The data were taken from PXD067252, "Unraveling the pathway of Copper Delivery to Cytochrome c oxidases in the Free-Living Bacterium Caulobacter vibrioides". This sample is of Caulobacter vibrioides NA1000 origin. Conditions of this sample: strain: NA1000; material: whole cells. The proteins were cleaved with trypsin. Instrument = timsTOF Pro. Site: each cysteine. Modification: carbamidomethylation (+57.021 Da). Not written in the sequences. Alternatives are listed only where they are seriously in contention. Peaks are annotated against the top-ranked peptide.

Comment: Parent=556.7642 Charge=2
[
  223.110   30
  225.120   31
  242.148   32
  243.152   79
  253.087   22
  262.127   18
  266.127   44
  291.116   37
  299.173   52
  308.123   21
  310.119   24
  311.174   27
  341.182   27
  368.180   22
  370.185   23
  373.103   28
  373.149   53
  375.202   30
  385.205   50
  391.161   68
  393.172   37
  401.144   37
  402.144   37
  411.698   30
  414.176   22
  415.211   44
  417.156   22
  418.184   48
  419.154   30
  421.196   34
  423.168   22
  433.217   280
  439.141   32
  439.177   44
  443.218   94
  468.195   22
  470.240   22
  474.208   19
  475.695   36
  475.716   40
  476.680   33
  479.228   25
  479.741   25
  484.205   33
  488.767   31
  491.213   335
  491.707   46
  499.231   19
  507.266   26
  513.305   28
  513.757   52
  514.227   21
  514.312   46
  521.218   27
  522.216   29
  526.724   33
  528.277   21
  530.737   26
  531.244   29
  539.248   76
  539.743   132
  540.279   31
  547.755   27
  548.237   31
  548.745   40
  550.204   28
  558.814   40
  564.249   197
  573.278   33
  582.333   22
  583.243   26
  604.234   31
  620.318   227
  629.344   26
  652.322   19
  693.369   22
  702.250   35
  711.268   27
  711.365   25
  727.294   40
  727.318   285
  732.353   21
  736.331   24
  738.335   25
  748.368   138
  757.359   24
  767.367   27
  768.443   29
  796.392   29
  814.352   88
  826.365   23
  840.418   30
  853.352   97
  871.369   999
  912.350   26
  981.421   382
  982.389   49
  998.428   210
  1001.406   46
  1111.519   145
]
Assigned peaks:
  225.120 b2-NH3
  242.148 b2
  299.173 b3
  308.123 internal-GSY
  415.211 y4-H2O
  433.217 y4
  491.213 y9-H2O^2
  491.707 y9-NH3^2
  547.755 parent-H2O^2
  564.249 y5
  727.318 y6
  814.352 y7
  853.352 y8-H2O
  871.369 y8
  981.421 y9-H2O
  982.389 y9-NH3
Proposed sequence: IQGSYMGSNR
Certainty: 99%
Mods: none | Chemical formula: C45H73N15O16S | Monoisotopic mass: 1111.5080 Da | Explained intensity: 46% | Source protein: NAD/mycothiol-dependent formaldehyde dehydrogenase (CCNA_03124, A0A0H3CBH0) | Taxon: Caulobacter vibrioides